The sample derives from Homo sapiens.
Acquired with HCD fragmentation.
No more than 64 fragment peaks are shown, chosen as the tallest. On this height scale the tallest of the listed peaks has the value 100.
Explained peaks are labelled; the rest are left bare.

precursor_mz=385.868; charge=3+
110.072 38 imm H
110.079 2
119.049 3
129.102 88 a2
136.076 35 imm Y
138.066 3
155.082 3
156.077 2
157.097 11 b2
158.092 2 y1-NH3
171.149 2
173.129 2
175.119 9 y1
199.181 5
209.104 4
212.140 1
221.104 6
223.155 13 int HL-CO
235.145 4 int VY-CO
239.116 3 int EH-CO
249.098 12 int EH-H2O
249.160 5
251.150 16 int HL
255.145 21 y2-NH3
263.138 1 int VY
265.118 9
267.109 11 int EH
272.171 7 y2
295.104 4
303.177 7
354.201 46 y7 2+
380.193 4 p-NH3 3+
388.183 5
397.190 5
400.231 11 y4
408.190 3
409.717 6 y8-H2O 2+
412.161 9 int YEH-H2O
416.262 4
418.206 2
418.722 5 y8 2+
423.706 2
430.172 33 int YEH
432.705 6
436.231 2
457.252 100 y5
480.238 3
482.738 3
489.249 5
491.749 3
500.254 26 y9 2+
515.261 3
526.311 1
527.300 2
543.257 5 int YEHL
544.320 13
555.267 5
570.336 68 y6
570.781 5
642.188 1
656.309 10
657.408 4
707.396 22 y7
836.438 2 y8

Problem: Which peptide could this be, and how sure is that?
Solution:
* GVYEHLGGAPR: 99%

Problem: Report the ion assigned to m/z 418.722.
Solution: The signal at m/z 418.722 is annotated y8 2+: the last 8 residues (EHLGGAPR), charge 2+.

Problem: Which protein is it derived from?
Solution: Fibroblast growth factor 3 (FGF3, P11487), residues 34 to 44.

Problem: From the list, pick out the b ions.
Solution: b2.

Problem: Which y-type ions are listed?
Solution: y1, y2, y4, y5, y6, y7, y8 and y9.